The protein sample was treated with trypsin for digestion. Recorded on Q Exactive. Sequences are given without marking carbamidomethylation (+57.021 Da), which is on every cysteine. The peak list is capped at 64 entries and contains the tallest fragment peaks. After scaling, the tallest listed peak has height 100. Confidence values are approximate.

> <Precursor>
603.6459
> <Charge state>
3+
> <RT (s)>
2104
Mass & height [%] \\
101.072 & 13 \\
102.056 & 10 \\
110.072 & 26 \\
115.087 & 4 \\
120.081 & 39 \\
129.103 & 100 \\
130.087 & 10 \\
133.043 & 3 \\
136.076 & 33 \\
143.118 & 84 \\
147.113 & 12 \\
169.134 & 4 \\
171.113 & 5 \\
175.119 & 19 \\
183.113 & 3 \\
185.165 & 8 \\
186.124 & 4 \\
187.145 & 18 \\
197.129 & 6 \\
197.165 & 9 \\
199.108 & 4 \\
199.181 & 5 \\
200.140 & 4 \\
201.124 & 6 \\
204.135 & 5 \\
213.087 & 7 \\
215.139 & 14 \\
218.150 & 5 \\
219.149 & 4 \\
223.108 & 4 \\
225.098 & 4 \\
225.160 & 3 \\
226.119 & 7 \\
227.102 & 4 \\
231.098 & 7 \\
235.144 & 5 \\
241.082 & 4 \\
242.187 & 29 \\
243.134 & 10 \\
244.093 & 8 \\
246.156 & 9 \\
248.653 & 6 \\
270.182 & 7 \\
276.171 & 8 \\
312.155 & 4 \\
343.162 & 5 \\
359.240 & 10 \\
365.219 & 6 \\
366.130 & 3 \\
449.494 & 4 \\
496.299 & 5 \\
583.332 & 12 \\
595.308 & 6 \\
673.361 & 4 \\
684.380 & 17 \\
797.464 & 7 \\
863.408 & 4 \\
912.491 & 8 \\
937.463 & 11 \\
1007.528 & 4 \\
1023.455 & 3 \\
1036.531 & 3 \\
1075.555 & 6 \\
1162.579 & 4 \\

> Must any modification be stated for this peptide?
No, there is none to report.

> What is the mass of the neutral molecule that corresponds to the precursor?
From (m/z − 1.00728) × 3 we get 1807.916 Da.

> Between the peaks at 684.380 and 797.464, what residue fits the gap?
The gap amounts to 113.084; the matching residue is leucine or isoleucine (L/I) at residue mass 113.084.

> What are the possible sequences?
FKLEESYDLTSHLAR, almost certain, 99%

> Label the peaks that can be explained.
ion	m/z
immonium F	120.081
immonium Y	136.076
immonium H	110.072
y1	175.119
y6	684.380
y5	583.332
immonium E	102.056
y3	359.240
y2	246.156
y8	912.491
b2	276.171
y7	797.464
y4^2	248.653
y9	1075.555
y4	496.299
y10	1162.579
b3-18^2	186.124
internal SYD	366.130

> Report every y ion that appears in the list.
y1, y2, y3, y4, y5, y6, y7, y8, y9 and y10.

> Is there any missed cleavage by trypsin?
The enzyme failed to cut after K2, giving a count of 1.

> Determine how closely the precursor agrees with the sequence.
The m/z should be 603.6441 in theory, so the error is +3.0 ppm.